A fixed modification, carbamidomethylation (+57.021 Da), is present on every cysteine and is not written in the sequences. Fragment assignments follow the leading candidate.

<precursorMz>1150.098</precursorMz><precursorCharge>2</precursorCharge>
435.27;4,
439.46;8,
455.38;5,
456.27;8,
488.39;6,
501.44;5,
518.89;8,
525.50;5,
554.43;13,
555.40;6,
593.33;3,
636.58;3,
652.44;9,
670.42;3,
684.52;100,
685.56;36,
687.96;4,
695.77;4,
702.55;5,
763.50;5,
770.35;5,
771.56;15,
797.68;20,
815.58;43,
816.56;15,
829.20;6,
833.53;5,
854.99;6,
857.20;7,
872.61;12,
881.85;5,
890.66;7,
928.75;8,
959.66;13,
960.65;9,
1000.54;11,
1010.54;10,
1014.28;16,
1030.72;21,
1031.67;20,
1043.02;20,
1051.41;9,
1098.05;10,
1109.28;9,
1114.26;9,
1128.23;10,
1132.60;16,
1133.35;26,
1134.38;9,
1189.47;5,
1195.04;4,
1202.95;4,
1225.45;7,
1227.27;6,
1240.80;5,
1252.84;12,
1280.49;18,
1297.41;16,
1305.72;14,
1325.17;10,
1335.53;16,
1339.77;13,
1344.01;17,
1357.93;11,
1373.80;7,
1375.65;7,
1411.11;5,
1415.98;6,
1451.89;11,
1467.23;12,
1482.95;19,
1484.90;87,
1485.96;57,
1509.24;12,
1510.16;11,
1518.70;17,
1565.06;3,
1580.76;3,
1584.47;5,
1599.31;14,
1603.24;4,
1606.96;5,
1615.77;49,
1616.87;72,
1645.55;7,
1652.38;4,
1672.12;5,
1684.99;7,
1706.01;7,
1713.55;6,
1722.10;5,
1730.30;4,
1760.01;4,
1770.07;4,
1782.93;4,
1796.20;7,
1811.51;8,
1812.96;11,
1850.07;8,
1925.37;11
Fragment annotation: 488.39 (y4), 684.52 (y6), 815.58 (y7), 928.75 (y8), 455.38 (b4), 554.43 (b5), 959.66 (b8), 1030.72 (b9), 1484.90 (b13), 1615.77 (b14), 797.68 (y7-H2O), 1252.84 (y11-NH3), 1451.89 (y13-H2O), 1240.80 (b11-NH3), 1684.99 (a15), 555.40 (b5 isotope), 685.56 (y6 isotope), 816.56 (y7 isotope), 960.65 (b8 isotope), 1485.96 (b13 isotope)
Top hit: (+26.02)-DALEVFEEAINNIMPVLEVK 90%
PTMs: an acetaldehyde adduct on the N-terminus | Monoisotopic mass: 2298.1817 Da | Explained intensity: 41% | Bonds covered: 8 of 19 | Protein match: Small ribosomal subunit protein uS7 (rpsG, A6QEJ8) | Position in protein: 57-76

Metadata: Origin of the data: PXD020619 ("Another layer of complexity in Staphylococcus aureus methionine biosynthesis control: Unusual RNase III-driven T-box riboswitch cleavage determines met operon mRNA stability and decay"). The origin of the sample is Staphylococcus aureus subsp. aureus str. Newman. Sample details: strain: Newman; material: cells; medium: chemically defined medium without methionine; treatment: methionine addition after methionine deprivation; dose: 10 mM methionine. The protease used was trypsin. Expect fragment mass errors of up to 0.5 m/z.